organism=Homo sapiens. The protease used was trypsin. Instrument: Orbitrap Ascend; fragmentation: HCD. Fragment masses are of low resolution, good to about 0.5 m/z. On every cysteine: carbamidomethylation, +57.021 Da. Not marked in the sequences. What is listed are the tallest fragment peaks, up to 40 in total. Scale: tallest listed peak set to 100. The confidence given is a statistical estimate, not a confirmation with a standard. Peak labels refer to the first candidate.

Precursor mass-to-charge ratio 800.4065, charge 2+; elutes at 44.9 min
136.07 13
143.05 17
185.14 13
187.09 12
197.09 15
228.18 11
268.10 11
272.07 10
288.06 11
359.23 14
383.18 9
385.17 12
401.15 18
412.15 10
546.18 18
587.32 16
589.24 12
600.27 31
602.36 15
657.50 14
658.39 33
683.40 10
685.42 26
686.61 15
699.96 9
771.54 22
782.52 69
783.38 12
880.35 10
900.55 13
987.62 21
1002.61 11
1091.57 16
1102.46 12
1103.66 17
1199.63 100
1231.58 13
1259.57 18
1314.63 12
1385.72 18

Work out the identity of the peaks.
185.14 -> y1 | 385.17 -> y3 | 587.32 -> y5 | 658.39 -> y6 | 771.54 -> y7 | 900.55 -> y8 | 987.62 -> y9 | 1102.46 -> y10 | 1199.63 -> y11 | 600.27 -> y11++ | 1314.63 -> y12 | 1385.72 -> y13 | 401.15 -> b4 | 197.09 -> b2-H2O | 268.10 -> b3-H2O | 383.18 -> b4-H2O | 187.09 -> a2

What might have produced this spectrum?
{"LTADPDSEIATTSLR[Label:13C(6)15N(4)]": 0.99}

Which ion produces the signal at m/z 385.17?
The ion y3 gives the peak at m/z 385.17; it corresponds to the last 3 residues (SLR), charge 1+.

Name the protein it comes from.
E3 SUMO-protein ligase PIAS1 (PIAS1, O75925), residues 316 to 330; it is shared, with other genes numbering 1.

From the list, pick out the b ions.
b4.